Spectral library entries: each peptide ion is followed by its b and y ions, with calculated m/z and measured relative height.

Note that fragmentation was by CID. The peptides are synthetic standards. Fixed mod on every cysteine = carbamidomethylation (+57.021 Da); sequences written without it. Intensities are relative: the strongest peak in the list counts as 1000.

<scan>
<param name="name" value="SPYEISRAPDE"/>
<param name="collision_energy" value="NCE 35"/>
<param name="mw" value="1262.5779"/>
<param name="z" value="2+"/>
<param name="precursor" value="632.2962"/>
<masses>185.092 263.087 294.143 348.155 360.140 394.201 417.211 431.177 452.730 477.198 501.256 540.254 558.770 587.278 588.780 590.282 674.310 677.314 787.394 833.415 904.452 916.437 1001.505 1079.500 1116.532 1176.553</masses>
<heights>21 47 19 118 498 13 22 293 57 348 117 298 349 251 199 283 1000 67 879 415 995 355 3 181 50 1</heights>
<label>"b2" "y2" "y5²⁺" "b3" "y3" "y7²⁺" "b7²⁺" "y4" "b8²⁺" "b4" "b9²⁺" "y9²⁺" "b10²⁺" "y5" "y10²⁺" "b5" "y6" "b6" "y7" "b7" "b8" "y8" "b9" "y9" "b10" "y10"</label>
</scan>

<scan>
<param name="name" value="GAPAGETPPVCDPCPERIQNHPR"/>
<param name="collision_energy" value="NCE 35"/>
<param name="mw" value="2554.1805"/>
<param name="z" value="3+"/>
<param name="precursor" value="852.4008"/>
<masses>262.140 272.172 297.156 326.170 354.177 409.231 483.220 523.274 525.284 573.810 584.267 651.332 653.825 681.320 702.352 764.416 839.880 877.441 889.415 920.517 937.941 986.467 1036.991 1037.472 1049.560 1101.513 1130.023 1142.515 1146.613 1152.499 1165.542 1191.042 1214.068 1403.696 1635.678</masses>
<heights>11 5 18 11 5 2 25 8 4 20 97 5 11 34 286 13 35 12 9 5 36 1000 223 128 6 118 255 30 3 65 37 2 21 24 1</heights>
<label>"y4²⁺" "y2" "b4" "y5²⁺" "b5" "y3" "b6" "y4" "y8²⁺" "y9²⁺" "b7" "y5" "y10²⁺" "b8" "y11²⁺" "y6" "y13²⁺" "b10" "y14²⁺" "y7" "y15²⁺" "y16²⁺" "y17²⁺" "b11" "y8" "y18²⁺" "y19²⁺" "b21²⁺" "y9" "b12" "y20²⁺" "b22²⁺" "y21²⁺" "y11" "b16"</label>
</scan>

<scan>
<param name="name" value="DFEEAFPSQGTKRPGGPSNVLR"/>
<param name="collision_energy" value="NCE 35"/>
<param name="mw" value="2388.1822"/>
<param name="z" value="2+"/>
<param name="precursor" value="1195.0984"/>
<masses>387.271 392.145 501.314 521.188 588.346 590.849 592.225 641.373 669.304 669.884 685.399 733.913 739.293 742.421 777.429 795.881 799.442 825.955 836.346 852.902 896.495 899.490 901.429 923.378 935.008 944.945 999.529 1001.966 1051.437 1051.500 1052.596 1064.051 1108.043 1108.458 1137.585 1180.691 1209.506 1281.739 1337.601 1338.760 1466.819 1493.702 1553.851 1590.755 1647.776 1650.903 1704.798 1797.972 1801.850 1869.009 1888.882 1998.052</masses>
<heights>4 3 6 7 4 11 21 5 2 15 16 11 26 23 3 20 15 77 12 2 273 45 2 2 344 4 270 8 7 7 19 21 37 16 1000 15 1 6 5 10 3 80 2 48 11 12 12 1 2 1 4 1</heights>
<label>"y3" "b3" "y4" "b4" "y5" "y11²⁺" "b5" "y12²⁺" "b12²⁺" "y13²⁺" "y6" "y14²⁺" "b6" "y7" "y15²⁺" "b14²⁺" "y8" "y16²⁺" "b7" "b16²⁺" "y9" "y17²⁺" "b17²⁺" "b8" "y18²⁺" "b18²⁺" "y19²⁺" "b19²⁺" "b9" "b20²⁺" "y10" "y20²⁺" "b21²⁺" "b10" "y21²⁺" "y11" "b11" "y12" "b12" "y13" "y14" "b13" "y15" "b14" "b15" "y16" "b16" "y17" "b17" "y18" "b18" "y19"</label>
</scan>

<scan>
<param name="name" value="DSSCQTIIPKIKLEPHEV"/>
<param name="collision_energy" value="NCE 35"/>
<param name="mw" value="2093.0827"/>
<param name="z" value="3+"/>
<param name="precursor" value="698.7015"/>
<masses>203.066 241.124 247.129 290.098 362.187 384.188 426.235 450.129 481.241 546.824 578.188 595.351 610.283 622.321 651.893 679.235 686.369 708.435 723.367 742.911 758.958 792.319 807.432 822.988 851.462 903.003 905.403 924.488 946.519 964.546 989.009 990.035 1002.456 1092.641 1130.551 1189.694 1243.635 1302.778 1371.730</masses>
<heights>15 6 23 10 7 36 39 33 378 75 61 1000 57 52 594 81 22 113 77 43 636 76 344 360 79 476 112 268 522 45 7 14 12 18 3 96 9 15 1</heights>
<label>"b2" "y4²⁺" "y2" "b3" "y6²⁺" "y3" "y7²⁺" "b4" "y4" "y9²⁺" "b5" "y10²⁺" "y5" "b11²⁺" "y11²⁺" "b6" "b12²⁺" "y12²⁺" "y6" "b13²⁺" "y13²⁺" "b7" "b14²⁺" "y14²⁺" "y7" "y15²⁺" "b8" "b16²⁺" "y16²⁺" "y8" "b17²⁺" "y17²⁺" "b9" "y9" "b10" "y10" "b11" "y11" "b12"</label>
</scan>

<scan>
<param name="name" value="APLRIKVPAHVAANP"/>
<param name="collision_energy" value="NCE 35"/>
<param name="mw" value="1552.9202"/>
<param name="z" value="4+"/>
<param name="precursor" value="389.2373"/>
<masses>116.071 169.097 219.645 227.159 230.114 260.181 276.187 282.181 292.532 304.661 316.211 335.194 340.180 340.234 361.898 372.188 389.769 394.921 418.600 438.240 438.282 438.295 442.279 462.617 471.256 473.813 494.968 502.288 542.343 551.366 558.830 591.877 608.315 627.396 662.914 679.352 679.461 778.530 875.473 875.583 1003.568</masses>
<heights>127 25 2 5 2 2 14 2 9 4 2 1 24 24 80 133 15 40 261 10 10 10 1000 8 91 9 3 1 29 4 1 39 4 112 75 17 17 5 1 1 1</heights>
<label>"y1" "b2" "b4²⁺" "b6³⁺" "y2" "b7³⁺" "b5²⁺" "b3" "b8³⁺" "y6²⁺" "b9³⁺" "y10³⁺" "y7²⁺" "b6²⁺" "b10³⁺" "y4" "b7²⁺" "b11³⁺" "b12³⁺" "y9²⁺" "b4" "b8²⁺" "b13³⁺" "y13³⁺" "y5" "b9²⁺" "y14³⁺" "y10²⁺" "b10²⁺" "b5" "y11²⁺" "b11²⁺" "y6" "b12²⁺" "b13²⁺" "y7" "b6" "b7" "y9" "b8" "y10"</label>
</scan>

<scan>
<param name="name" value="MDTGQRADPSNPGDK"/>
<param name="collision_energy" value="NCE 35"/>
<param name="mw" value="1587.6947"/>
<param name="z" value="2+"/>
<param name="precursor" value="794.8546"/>
<masses>247.075 262.140 319.161 348.122 380.674 405.144 415.188 416.214 438.187 530.230 530.257 533.202 587.251 617.289 621.297 635.778 664.288 671.821 689.304 714.342 721.802 729.334 760.341 829.369 875.368 900.406 972.420 1056.507 1059.452 1173.495 1184.565 1241.587 1270.548 1327.570 1342.635 1442.596 1457.661</masses>
<heights>1 11 11 1 5 1 2 220 1 29 29 11 7 9 8 6 3 669 20 914 18 16 27 14 1000 16 8 7 31 247 1 5 2 12 2 56 1</heights>
<label>"b2" "y2" "y3" "b3" "b7²⁺" "b4" "y8²⁺" "y4" "b8²⁺" "b10²⁺" "y5" "b5" "b11²⁺" "y6" "y12²⁺" "b12²⁺" "b13²⁺" "y13²⁺" "b6" "y7" "b14²⁺" "y14²⁺" "b7" "y8" "b8" "y9" "b9" "y10" "b10" "b11" "y11" "y12" "b12" "b13" "y13" "b14" "y14"</label>
</scan>

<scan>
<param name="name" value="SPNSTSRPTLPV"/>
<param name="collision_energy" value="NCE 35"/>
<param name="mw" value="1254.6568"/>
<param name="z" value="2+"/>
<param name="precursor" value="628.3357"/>
<masses>185.092 215.139 299.135 328.223 385.232 386.167 414.204 429.271 435.756 464.728 479.272 487.215 521.270 526.324 536.293 569.796 574.247 584.820 682.425 730.348 769.457 827.401 870.504 928.448 957.536 1041.532 1071.579 1138.585</masses>
<heights>8 462 11 32 1 37 1 3 1 9 4 31 190 165 27 157 11 83 65 203 192 9 142 48 88 1000 43 1</heights>
<label>"b2" "y2" "b3" "y3" "y7²⁺" "b4" "b8²⁺" "y4" "y8²⁺" "b9²⁺" "y9²⁺" "b5" "b10²⁺" "y5" "y10²⁺" "b11²⁺" "b6" "y11²⁺" "y6" "b7" "y7" "b8" "y8" "b9" "y9" "b10" "y10" "b11"</label>
</scan>

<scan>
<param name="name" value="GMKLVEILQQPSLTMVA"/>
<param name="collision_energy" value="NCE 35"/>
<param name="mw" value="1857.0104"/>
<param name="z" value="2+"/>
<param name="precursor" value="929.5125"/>
<masses>317.164 320.164 421.212 430.248 506.797 529.317 534.296 619.352 658.359 718.380 719.410 769.934 771.443 835.454 835.482 846.439 884.527 884.989 901.002 974.498 1012.586 1087.582 1140.645 1200.666 1237.697 1324.729 1329.708 1428.777 1437.813 1538.861 1541.861 1669.902 1669.956 1800.996</masses>
<heights>12 11 23 52 27 140 29 35 195 811 236 306 677 513 513 375 920 920 583 232 368 469 1000 144 60 25 127 31 107 90 31 13 13 4</heights>
<label>"b3" "y3" "y4" "b4" "b9²⁺" "b5" "y5" "b11²⁺" "b6" "y7" "b13²⁺" "b14²⁺" "b7" "b15²⁺" "y15²⁺" "y8" "b8" "b16²⁺" "y16²⁺" "y9" "b9" "y10" "b10" "y11" "b11" "b12" "y12" "y13" "b13" "b14" "y14" "b15" "y15" "y16"</label>
</scan>